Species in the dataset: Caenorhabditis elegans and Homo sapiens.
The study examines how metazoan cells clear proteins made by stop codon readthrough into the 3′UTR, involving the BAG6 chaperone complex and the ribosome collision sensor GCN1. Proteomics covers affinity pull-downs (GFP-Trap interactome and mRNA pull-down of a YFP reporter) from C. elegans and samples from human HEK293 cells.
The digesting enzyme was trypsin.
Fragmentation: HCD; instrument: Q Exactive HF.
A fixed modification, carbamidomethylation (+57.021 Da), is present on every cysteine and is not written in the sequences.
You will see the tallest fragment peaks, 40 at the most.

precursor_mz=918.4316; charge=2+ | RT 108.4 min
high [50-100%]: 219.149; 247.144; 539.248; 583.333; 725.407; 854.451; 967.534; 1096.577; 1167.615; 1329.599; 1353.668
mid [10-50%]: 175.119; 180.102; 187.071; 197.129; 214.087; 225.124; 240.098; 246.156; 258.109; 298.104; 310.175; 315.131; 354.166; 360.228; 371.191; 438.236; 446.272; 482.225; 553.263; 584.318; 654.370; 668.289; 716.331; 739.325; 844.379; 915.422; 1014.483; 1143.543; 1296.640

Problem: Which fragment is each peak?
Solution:
a2	219.149
b2	247.144
y2	310.175
b3	360.228
y4	438.236
y5	553.263
y6	716.331
y7	844.379
y8	915.422
y9	1014.483
y10	1143.543
y12	1329.599

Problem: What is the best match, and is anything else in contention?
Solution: VFLM(ox)GEEVAQYDGAYK
How sure: 99%
Other possibilities: n/a

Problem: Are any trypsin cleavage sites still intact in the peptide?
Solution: No.

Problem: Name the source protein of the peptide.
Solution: Pyruvate dehydrogenase E1 component subunit beta, mitochondrial (pdhb-1, O44451, Caenorhabditis elegans), residues 45 to 60.

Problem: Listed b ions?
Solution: b2 and b3.

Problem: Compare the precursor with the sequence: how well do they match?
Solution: m/z calculated: 918.4297. Resulting error: +2.1 ppm.